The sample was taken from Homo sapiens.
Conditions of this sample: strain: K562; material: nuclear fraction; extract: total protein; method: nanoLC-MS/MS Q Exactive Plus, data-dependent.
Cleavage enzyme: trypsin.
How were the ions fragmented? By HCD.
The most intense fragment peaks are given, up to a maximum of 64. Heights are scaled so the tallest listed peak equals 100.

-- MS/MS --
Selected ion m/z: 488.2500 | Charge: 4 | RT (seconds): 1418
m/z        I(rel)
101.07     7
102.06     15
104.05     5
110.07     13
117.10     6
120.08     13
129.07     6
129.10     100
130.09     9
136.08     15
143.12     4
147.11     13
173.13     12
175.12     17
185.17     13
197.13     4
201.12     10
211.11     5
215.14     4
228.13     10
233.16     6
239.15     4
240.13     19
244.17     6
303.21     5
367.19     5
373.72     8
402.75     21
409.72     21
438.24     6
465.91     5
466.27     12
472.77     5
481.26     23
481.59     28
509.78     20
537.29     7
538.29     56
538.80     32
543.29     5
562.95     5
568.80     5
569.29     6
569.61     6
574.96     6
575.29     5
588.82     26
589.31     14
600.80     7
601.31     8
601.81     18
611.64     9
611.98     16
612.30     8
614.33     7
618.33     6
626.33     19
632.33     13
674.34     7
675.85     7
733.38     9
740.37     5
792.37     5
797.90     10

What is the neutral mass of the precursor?
Neutral mass: 1948.971 Da; formula: (m/z − 1.00728) × 4.

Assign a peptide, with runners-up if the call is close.
VQKDESSTGSLAMSTRPR
How sure: near certain
Other possibilities: none

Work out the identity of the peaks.
immonium Q (101.07), immonium E (102.06), immonium M (104.05), y1 (175.12), b2-NH3 (211.11), b2 (228.13), y7^2 (409.72), y8^2 (466.27), y9^2 (509.78), y10^2 (538.29), y16^3 (574.96), y11^2 (588.82), y12^2 (632.33), y13^2 (675.85), y14^2 (740.37)

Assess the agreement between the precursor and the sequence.
The calculated m/z equals 488.2482; accordingly, the error equals +3.7 ppm.